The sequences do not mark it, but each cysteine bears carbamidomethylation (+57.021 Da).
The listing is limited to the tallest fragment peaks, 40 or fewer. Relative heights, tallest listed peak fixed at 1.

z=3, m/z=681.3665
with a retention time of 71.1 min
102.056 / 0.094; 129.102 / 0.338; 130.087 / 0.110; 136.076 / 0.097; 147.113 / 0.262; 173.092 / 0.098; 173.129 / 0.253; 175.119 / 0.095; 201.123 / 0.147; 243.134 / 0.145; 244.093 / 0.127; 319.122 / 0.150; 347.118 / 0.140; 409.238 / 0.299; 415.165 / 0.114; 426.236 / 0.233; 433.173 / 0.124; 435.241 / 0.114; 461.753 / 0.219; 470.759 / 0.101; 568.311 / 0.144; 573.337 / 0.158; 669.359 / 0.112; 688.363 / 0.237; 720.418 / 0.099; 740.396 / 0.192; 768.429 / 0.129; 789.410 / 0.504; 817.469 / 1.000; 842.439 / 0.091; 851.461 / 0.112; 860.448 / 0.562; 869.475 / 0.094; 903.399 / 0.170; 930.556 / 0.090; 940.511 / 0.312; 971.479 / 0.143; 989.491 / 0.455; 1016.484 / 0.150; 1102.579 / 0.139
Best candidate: TVKGPDGLTALEATDNQAIK (99%)
Share of listed intensity explained: 62% | Bonds covered: 10 of 19 | Organism: Mus musculus | Observed mass: 2041.078 Da
Fragment assignments: 147.11 -> y1; 573.34 -> y5; 688.36 -> y6; 789.41 -> y7; 860.45 -> y8; 989.49 -> y9; 1102.58 -> y10; 201.12 -> b2; 768.43 -> b8; 869.48 -> b9; 435.24 -> b9++; 940.51 -> b10; 470.76 -> b10++; 129.10 -> y1-H2O; 130.09 -> y1-NH3; 842.44 -> y8-H2O; 971.48 -> y9-H2O; 851.46 -> b9-H2O; 426.24 -> b9-H2O++; 461.75 -> b10-H2O++; 173.13 -> a2; 173.09 -> TA internal; 243.13 -> LE internal; 102.06 -> immonium E

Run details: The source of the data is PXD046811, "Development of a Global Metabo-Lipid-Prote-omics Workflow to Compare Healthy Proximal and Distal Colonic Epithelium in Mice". The origin of the sample is Mus musculus. Conditions of this sample: genotype: wild type; health: healthy. Peptides were produced with trypsin as the protease. Acquisition details: instrument Q Exactive HF-X, fragmentation HCD.